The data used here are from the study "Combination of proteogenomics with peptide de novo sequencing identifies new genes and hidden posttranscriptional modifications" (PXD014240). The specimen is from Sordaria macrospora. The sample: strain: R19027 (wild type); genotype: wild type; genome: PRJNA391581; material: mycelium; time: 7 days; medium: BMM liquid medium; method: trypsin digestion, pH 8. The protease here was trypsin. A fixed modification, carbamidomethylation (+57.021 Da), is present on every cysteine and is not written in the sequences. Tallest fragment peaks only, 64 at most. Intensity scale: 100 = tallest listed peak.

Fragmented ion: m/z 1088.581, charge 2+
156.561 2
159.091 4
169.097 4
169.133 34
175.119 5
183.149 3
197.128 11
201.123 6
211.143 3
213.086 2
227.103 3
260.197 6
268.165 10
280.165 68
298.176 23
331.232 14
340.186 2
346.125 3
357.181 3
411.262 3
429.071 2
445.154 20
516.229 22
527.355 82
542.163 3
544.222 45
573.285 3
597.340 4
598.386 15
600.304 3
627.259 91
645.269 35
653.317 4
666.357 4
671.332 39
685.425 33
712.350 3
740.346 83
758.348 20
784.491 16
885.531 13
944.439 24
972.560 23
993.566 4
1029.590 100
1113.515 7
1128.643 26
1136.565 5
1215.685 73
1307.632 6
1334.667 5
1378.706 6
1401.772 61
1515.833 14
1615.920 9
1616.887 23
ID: CGFPVTLWSVGSTVSAPVALK, secure
Modified residues: only the fixed ones; Formula: C100H158N24O28S; Calculated mass: 2175.1398 Da; Cleavages seen: 13 of 20; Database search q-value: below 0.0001; Protein: Bys1 family protein (SMACR_05106, A0A8S8ZUN4); Position in protein: 126-146; Protein's organism: Sordaria macrospora; Observed mass: 2175.147 Da
Annotated peaks:
W immonium 159.091
int. AP 169.097
int. PV-28 169.133
int. PV 197.128
int. VT 201.123
y2 260.197
int. APV 268.165
int. PVT-18 280.165
int. PVT 298.176
y3 331.232
int. PVTL 411.262
y5 527.355
int. PVTLW 597.340
y6 598.386
y7 685.425
y8 784.491
y9 885.531
y10 972.560
y11 1029.590
y12 1128.643
y13 1215.685
y14 1401.772
y16 1615.920